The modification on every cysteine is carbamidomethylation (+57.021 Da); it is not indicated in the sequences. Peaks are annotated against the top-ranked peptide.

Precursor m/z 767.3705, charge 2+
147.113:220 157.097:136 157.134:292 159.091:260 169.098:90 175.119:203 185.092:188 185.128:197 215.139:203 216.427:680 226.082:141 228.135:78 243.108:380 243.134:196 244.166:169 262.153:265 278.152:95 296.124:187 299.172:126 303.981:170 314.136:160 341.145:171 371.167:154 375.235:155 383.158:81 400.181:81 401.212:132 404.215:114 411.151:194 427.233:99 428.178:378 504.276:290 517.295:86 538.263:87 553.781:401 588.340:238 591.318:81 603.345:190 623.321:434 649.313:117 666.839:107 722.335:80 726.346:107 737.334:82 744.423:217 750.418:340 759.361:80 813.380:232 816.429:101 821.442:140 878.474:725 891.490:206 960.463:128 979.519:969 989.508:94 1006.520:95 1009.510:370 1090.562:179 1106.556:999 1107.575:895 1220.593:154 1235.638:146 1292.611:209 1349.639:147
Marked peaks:
mz,ion
147.113,y1 +K
278.152,y2 +M
726.346,y6
813.380,y7 +S
1009.510,y9 +PV
1106.556,y10 +P
553.781,y10^2+
1220.593,y11 +N
1349.639,y12 +E
185.092,b2 +SP
314.136,b3 +E
428.178,b4 +N
296.124,b3-H2O
411.151,b4-NH3
157.097,a2
400.181,a4
341.145,int. PEN
Best candidate: SPENPPVSGYDIMK [0.99]
Mods: none; Elemental formula: C67H104N16O23S; Theoretical neutral mass: 1532.7181 Da; Error: +5.4 ppm; Bond coverage: 8 of 13; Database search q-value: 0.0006; Neutral mass: 1532.726 Da
Another precursor seems to contribute: AINQQTGAFVEISR (2+, m/z 767.40): y1 175.119, b2 185.128, y2 262.153, b3 299.172, y3 375.235, b4 427.233, y4 504.276, y5 603.345, y6 750.418, y8 878.474, y9 979.519, y10 1107.575, y11 1235.638

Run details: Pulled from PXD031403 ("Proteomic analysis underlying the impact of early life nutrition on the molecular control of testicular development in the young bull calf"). Material from Bos taurus was analysed. Digestion of the proteins employed trypsin. MS instrument: Q Exactive | fragmentation: HCD.